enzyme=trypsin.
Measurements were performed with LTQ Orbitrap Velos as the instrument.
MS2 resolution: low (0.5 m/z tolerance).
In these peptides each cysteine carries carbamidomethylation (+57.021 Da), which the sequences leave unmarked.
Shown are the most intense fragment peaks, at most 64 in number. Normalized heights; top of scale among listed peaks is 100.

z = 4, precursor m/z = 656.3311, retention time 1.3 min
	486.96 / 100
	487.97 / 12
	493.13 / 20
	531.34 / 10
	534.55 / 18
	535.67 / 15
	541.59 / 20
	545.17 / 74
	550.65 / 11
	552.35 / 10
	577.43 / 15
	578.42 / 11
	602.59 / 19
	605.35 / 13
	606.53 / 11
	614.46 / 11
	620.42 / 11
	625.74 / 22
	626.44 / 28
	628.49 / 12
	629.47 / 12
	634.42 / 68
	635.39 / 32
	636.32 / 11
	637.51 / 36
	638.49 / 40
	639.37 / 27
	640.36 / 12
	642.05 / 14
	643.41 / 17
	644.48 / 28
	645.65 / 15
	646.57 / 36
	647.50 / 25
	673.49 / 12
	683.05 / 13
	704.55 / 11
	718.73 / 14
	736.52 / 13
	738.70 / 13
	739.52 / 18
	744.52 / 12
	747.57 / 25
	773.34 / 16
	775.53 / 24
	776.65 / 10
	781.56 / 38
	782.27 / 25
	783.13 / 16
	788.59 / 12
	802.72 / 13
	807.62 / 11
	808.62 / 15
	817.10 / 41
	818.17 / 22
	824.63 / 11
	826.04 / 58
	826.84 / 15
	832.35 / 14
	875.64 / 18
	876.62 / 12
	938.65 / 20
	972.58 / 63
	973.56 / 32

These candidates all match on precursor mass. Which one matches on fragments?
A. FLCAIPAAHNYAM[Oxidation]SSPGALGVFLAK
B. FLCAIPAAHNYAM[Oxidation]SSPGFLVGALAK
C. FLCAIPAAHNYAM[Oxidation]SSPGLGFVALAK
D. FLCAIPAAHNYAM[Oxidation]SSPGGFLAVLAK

A, that is, FLCAIPAAHNYAM[Oxidation]SSPGALGVFLAK. The b and y ions that match come to 17 for A, 13 for B, 13 for C and 14 for D.

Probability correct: 0.98
Interpreted peaks: 486.96: y10 2+, 577.43: y5, 605.35: b5, 634.42: y6, 635.39: y6 isotope, 683.05: y14 2+, 747.57: y7, 817.10: b15-H2O 2+, 826.04: b15 2+ or y24 3+, 875.64: y9, 876.62: y9 isotope, 938.65: b18 2+, 972.58: y10, 973.56: y10 isotope